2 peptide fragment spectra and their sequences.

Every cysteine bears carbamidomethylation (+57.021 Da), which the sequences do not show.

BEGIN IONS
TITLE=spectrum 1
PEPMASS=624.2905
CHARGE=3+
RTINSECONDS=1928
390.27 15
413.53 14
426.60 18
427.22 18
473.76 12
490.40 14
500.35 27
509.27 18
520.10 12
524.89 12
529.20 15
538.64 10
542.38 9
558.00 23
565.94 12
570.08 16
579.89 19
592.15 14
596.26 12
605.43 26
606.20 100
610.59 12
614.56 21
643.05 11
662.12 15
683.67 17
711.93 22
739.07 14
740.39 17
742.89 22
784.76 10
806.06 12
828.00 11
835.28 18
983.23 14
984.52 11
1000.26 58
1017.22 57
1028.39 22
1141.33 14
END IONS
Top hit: TLGQENPIFMM(ox)SDSGAR at M+1
Estimated confidence: fairly confident, 90%
Other possibilities: TLGQENPIFM(ox)MSDSGAR at M+1 - doubtful, 10%
Too few site-determining ions to place the modification firmly.
Share of listed intensity explained: 37%
Protein's organism: Trichococcus patagoniensis
Neutral mass: 1869.850 Da (M+1 peak)
Order not shown by the fragments: T1-E5, G15-R17
Peak labels under the best match: y4 = 390.27, y9^2 = 509.27, b5 = 529.20, y10^2 = 565.94, y6 = 592.15, y11^2 = 614.56, b6 = 643.05, b12^2 = 683.67, y7 = 739.07, b7 = 740.39, b14^2 = 784.76, b8-H2O = 835.28, b9 = 1000.26, y9 = 1017.22

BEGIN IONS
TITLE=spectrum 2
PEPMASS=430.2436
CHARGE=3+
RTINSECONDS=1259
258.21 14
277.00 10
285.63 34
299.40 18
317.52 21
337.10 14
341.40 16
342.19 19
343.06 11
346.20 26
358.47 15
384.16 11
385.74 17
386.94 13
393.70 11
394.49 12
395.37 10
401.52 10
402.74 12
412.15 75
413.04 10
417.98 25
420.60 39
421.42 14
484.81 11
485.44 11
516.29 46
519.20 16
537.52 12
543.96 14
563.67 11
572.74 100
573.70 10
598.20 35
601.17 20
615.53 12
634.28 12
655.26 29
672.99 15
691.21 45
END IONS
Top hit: SGIKVLGN(deam)GSVEK
Estimated confidence: confident, 98%
Other possibilities: none
Mass error: +4.3 ppm
Share of listed intensity explained: 45%
Protein's organism: Trichococcus patagoniensis
Neutral mass: 1287.709 Da
Order not shown by the fragments: K4-V5, G9-K13
Peak labels: y6^2 = 317.52, y7^2 = 346.20, b8^2 = 385.74, y8^2 = 402.74, y10^2 = 516.29, y5 = 519.20, y11^2 = 572.74, b6 = 598.20, y12^2 = 601.17, y6 = 634.28, b7 = 655.26, y7 = 691.21

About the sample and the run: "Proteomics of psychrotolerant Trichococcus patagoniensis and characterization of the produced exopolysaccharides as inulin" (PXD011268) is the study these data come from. The biological source of the sample is Trichococcus patagoniensis. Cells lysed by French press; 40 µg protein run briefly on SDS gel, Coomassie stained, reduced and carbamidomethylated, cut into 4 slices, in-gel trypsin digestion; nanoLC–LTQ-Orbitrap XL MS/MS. The sample: strain: DSM 18806T; material: cells; treatment: growth at 30 °C; extract: French press lysate, in-gel tryptic digest; fraction: gel slice d. Protease for the digest: trypsin. Peptide fragmentation: CID. Fragments were measured at unit resolution, so match them within 0.5 m/z.